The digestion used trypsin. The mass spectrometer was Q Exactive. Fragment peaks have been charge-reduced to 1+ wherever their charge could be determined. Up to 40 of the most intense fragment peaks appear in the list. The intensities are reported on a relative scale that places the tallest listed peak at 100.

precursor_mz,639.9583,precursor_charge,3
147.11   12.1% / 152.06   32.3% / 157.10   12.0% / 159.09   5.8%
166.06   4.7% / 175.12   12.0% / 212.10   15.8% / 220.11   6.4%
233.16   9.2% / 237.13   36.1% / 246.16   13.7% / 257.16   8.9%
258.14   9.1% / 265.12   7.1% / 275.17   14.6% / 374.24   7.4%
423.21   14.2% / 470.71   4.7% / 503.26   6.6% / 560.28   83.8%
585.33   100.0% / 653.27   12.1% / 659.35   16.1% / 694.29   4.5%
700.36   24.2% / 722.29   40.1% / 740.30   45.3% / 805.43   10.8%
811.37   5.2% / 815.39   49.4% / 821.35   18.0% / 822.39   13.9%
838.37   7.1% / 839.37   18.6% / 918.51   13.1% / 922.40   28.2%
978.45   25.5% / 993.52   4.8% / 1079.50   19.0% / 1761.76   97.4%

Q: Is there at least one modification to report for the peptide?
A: None.

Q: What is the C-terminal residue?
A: Lysine, i.e. K.

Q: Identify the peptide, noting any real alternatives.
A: {"VHWDDSVTYDDPNVQK": 0.99}

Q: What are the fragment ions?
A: 585.33 [y5], 815.39 [y7], 740.30 [b6], 722.29 [b6-H2O], 237.13 [TY-CO internal], 922.40 [b8-H2O], 978.45 [y8], 700.36 [y6], 1079.50 [y9], 839.37 [b7], 821.35 [b7-H2O], 212.10 [PN internal], 275.17 [y2], 423.21 [b3], 147.11 [y1], 653.27 [b5], 258.14 [y2-NH3], 257.16 [y2-H2O], 374.24 [y3], 265.12 [TY internal], 159.09 [imm. W], 470.71 [b8^2]

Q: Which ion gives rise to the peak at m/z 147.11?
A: m/z 147.11 is due to y1, that is, the last residue (K), charge 1+.